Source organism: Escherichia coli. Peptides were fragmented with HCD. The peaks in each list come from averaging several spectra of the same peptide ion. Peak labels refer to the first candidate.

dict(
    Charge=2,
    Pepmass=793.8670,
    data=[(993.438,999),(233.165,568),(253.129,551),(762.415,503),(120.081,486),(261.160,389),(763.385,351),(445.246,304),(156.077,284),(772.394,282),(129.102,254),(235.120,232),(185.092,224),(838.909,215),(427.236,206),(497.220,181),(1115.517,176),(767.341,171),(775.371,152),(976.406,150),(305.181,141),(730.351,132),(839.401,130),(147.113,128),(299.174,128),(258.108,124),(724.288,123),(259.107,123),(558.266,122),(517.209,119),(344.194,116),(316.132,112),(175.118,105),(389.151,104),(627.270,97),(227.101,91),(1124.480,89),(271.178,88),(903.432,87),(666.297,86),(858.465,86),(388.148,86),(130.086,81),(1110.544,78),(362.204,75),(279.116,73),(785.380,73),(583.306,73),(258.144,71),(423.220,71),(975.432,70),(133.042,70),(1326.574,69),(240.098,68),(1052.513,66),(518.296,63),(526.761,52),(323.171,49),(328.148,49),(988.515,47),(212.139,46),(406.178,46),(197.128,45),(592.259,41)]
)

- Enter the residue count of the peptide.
  The peptide is 14 residues long.

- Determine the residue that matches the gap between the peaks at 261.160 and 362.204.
  The step is 101.044; threonine (T) has residue mass 101.048 and matches it.

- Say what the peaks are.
  120.081 -> immonium F; 156.077 -> y1; 227.101 -> internal PE; 233.165 -> a2; 235.120 -> y2-H2O; 253.129 -> y2; 261.160 -> b2; 328.148 -> internal PET; 344.194 -> b3-H2O; 362.204 -> b3; 445.246 -> b4-H2O; 497.220 -> y9^2; 627.270 -> internal PETGNQ; 666.297 -> y6; 767.341 -> y7; 903.432 -> b8-H2O; 975.432 -> y9-H2O; 976.406 -> y9-NH3; 993.438 -> y9; 1124.480 -> y10; 1326.574 -> y12

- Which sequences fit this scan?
  1) FITTMPETGNQNPH, secure, 99%

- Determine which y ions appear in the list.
  y1, y2, y6, y7, y9, y10 and y12.

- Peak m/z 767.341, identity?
  Identity of m/z 767.341: y7 - the last 7 residues (TGNQNPH), charge 1+.